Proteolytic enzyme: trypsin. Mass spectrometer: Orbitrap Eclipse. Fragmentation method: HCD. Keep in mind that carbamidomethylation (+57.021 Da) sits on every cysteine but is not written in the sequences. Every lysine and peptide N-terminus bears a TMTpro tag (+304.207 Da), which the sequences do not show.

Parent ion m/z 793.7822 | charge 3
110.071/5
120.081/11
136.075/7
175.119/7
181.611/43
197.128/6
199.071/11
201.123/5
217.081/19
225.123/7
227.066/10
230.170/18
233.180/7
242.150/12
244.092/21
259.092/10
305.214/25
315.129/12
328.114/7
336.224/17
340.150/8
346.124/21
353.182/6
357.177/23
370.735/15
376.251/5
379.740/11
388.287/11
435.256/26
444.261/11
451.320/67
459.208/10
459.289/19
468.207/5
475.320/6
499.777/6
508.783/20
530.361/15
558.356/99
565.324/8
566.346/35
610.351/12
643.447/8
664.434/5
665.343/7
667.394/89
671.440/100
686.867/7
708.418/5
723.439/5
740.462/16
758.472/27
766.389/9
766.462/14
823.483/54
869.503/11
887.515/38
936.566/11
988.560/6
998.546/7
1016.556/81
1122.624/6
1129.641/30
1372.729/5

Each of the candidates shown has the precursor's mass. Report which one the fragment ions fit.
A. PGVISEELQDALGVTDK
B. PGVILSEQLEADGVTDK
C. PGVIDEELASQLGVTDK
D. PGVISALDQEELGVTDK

PGVISEELQDALGVTDK, choice A. Series b and y, matched ions: 15 for A, 8 for B, 9 for C and 10 for D.

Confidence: 0.99
Fragment ions: 671.44: b4+; 558.36: b3+; 667.39: y3+; 1016.56: b7+; 451.32: y1+; 823.48: y5+; 887.52: b6+; 566.35: y2+; 1129.64: b8+; 758.47: b5+; 305.21: whole tag; 357.18: internal LQD; 346.12: internal SEE; 244.09: internal QD; 459.29: b2+; 217.08: internal SE; 740.46: b5-H2O+; 530.36: a3+; 766.46: y4+; 242.15: internal LQ; 315.13: internal QDA; 869.50: b6-H2O+; 936.57: y6+; 199.07: internal SE-H2O; 459.21: internal ISEE; 259.09: internal EE; 643.45: a4+; 328.11: internal SEE-H2O; 998.55: b7-H2O+; 1122.62: y8+; 988.56: a7+; 1372.73: b10+; 201.12: internal IS